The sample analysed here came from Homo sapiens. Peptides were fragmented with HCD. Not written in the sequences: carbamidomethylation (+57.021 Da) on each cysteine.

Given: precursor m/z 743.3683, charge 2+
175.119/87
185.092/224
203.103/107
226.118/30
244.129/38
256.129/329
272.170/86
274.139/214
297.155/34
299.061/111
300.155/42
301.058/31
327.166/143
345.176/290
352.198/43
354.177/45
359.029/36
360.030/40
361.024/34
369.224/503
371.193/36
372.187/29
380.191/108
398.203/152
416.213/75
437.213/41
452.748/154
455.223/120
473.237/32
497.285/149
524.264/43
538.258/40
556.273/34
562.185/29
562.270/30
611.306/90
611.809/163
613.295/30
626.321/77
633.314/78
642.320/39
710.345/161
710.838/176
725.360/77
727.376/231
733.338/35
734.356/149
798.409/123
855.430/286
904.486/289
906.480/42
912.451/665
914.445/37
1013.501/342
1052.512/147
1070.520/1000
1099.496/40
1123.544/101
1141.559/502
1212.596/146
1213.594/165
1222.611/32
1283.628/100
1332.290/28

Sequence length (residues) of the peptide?
16 residues in total.

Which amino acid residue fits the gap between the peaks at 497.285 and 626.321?
The distance between the peaks is 129.036, which fits the residue mass of glutamate (E), 129.043.

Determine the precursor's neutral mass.
In daltons, 1484.722, from (m/z − 1.00728) × 2.

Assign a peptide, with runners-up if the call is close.
TTAAAGTGGATEQPPR (0.99)

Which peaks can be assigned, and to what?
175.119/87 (y1)
185.092/224 (b2-18)
203.103/107 (b2)
226.118/30 (int(QP))
244.129/38 (int(TAA))
256.129/329 (b3-18)
272.170/86 (y2)
274.139/214 (b3)
297.155/34 (?)
299.061/111 (?)
300.155/42 (?)
301.058/31 (?)
327.166/143 (b4-18)
345.176/290 (b4)
352.198/43 (y3-17)
354.177/45 (?)
359.029/36 (?)
360.030/40 (?)
361.024/34 (?)
369.224/503 (y3)
371.193/36 (?)
372.187/29 (?)
380.191/108 (?)
398.203/152 (b5-18)
416.213/75 (b5)
437.213/41 (?)
452.748/154 (?)
455.223/120 (b6-18)
473.237/32 (b6)
497.285/149 (y4)
524.264/43 (?)
538.258/40 (?)
556.273/34 (b7-18)
562.185/29 (?)
562.270/30 (?)
611.306/90 (?)
611.809/163 (?)
613.295/30 (b8-18)
626.321/77 (y5)
633.314/78 (y14-18^2)
642.320/39 (y14^2)
710.345/161 (y6-17)
710.838/176 (?)
725.360/77 (?)
727.376/231 (y6)
733.338/35 (?)
734.356/149 (prec-18^2)
798.409/123 (y7)
855.430/286 (y8)
904.486/289 (?)
906.480/42 (?)
912.451/665 (y9)
914.445/37 (?)
1013.501/342 (y10)
1052.512/147 (y11-18)
1070.520/1000 (y11)
1099.496/40 (b13-18)
1123.544/101 (y12-18)
1141.559/502 (y12)
1212.596/146 (y13)
1213.594/165 (y13+i)
1222.611/32 (?)
1283.628/100 (y14)
1332.290/28 (?)

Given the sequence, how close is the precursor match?
From the calculated m/z, 743.3682, an error of +0.1 ppm follows.

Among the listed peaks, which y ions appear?
y1, y2, y3, y4, y5, y6, y7, y8, y9, y10, y11, y12, y13 and y14.